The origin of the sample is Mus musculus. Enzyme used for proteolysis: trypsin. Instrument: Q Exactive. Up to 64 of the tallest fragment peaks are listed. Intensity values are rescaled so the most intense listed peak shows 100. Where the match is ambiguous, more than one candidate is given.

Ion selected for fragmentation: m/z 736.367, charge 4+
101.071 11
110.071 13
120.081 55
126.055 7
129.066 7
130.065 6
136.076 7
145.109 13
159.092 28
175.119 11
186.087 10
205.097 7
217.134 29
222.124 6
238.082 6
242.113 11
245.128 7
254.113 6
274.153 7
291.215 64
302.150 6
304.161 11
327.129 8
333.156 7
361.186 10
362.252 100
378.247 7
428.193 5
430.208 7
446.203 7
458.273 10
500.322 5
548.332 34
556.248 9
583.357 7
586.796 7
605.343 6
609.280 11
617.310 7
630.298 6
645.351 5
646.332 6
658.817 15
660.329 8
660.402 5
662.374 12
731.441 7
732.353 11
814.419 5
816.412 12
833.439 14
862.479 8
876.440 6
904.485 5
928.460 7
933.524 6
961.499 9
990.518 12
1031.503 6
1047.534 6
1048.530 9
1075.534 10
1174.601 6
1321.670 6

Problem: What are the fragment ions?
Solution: 291.22 = y1 | 362.25 = y2 | 548.33 = y3 | 662.37 = y4 | 833.44 = y6 | 904.49 = y7 | 961.50 = y8 | 1048.53 = y9 | 617.31 = y11++ | 242.11 = b3 | 446.20 = b5 | 990.52 = b9 | 658.82 = b12++ | 732.35 = b13++ | 645.35 = y4-NH3 | 1031.50 = y9-NH3 | 428.19 = b5-H2O | 556.25 = b6-H2O | 816.41 = b8-H2O | 129.07 = int(GA) | 186.09 = int(GQ) | 205.10 = int(FG) | 217.13 = int(PF-CO) | 245.13 = int(PF) | 302.15 = int(GPF) | 327.13 = int(PDN) | 333.16 = int(FGQ) | 361.19 = int(NFV) | 430.21 = int(PFGQ) | 101.07 = immonium Q | 120.08 = immonium F | 159.09 = immonium W | 145.11 = tag ion

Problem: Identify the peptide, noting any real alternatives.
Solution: {"SGPFGQIFRPDNFVFGQSGAGNNWAK[iTRAQ4plex]": "99%"}

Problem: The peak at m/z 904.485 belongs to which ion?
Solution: m/z 904.485, ion y7, the last 7 residues (AGNNWAK), charge 1+.

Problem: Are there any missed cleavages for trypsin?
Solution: None.

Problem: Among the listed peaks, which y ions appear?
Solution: y1, y2, y3, y4, y6, y7, y8, y9 and y11.

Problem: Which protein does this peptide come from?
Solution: Tubulin beta-4A chain (Tubb4a, Q9D6F9), residues 78 to 103 (other genes whose proteins hold it: 4).